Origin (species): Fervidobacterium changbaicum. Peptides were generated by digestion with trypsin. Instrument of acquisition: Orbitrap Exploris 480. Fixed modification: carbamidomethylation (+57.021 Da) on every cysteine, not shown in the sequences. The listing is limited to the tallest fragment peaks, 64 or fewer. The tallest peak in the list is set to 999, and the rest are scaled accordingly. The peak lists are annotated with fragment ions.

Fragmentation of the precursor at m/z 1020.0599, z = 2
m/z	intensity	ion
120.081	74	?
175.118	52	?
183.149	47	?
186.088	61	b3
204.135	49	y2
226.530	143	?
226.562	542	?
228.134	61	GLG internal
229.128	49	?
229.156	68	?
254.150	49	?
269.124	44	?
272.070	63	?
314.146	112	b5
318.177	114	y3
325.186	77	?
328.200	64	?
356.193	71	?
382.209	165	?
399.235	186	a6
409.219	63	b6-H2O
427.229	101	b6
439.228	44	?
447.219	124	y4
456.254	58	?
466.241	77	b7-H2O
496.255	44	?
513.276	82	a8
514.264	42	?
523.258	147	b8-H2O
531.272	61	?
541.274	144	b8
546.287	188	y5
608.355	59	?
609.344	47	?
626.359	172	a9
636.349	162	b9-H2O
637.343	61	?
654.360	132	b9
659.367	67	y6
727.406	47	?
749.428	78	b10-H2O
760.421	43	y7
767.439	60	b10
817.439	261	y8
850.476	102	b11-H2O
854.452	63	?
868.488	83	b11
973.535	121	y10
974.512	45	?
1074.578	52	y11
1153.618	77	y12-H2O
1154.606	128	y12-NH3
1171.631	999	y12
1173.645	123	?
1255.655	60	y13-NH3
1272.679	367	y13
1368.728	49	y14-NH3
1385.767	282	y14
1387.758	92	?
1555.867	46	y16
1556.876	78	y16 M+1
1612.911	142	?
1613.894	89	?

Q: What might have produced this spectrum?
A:
#1 AGGAGLGGILTPTGVGTIVENGK (0.99)

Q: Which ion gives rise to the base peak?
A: That peak, m/z 1171.631, is y12: the last 12 residues (PTGVGTIVENGK), charge 1+.